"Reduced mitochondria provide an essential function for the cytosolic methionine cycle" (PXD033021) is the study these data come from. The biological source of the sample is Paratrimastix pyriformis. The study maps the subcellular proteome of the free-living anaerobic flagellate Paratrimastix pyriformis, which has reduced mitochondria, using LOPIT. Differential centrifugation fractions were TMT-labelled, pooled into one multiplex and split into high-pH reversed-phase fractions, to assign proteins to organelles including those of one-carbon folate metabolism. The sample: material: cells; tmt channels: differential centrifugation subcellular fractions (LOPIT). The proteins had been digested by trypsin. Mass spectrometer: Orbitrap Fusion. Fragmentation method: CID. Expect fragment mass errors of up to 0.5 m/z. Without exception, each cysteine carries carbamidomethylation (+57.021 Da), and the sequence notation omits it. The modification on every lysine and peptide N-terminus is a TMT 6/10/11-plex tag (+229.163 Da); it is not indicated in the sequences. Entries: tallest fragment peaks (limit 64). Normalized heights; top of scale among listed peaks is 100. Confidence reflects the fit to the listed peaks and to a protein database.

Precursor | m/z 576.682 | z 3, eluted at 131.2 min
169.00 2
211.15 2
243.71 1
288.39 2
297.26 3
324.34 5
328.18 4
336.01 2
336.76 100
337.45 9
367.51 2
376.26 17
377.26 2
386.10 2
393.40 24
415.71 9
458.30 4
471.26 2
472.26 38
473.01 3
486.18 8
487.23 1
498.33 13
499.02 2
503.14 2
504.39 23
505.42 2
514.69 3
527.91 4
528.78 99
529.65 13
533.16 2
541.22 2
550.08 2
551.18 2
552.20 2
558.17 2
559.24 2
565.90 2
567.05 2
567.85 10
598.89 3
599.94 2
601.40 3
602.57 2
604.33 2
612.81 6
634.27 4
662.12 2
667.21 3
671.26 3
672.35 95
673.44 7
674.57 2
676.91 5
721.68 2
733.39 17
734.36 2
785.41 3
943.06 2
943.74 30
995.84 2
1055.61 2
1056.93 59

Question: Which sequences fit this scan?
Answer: MLCVPLLPAQK (near certain, 99%)

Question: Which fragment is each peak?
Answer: 336.76 y4^2, 376.26 y1, 377.26 y1 isotope, 393.40 y5^2, 415.71 b5^2, 472.26 b6^2, 498.33 y7^2, 504.39 y2, 505.42 y2 isotope, 528.78 b7^2, 612.81 b9^2, 634.27 b3, 672.35 y4, 673.44 y4 isotope, 676.91 b10^2, 733.39 b4, 734.36 b4 isotope, 785.41 y5, 943.74 b6

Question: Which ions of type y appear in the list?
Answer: y1, y2, y4, y5 and y7.

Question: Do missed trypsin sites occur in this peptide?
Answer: Zero missed sites.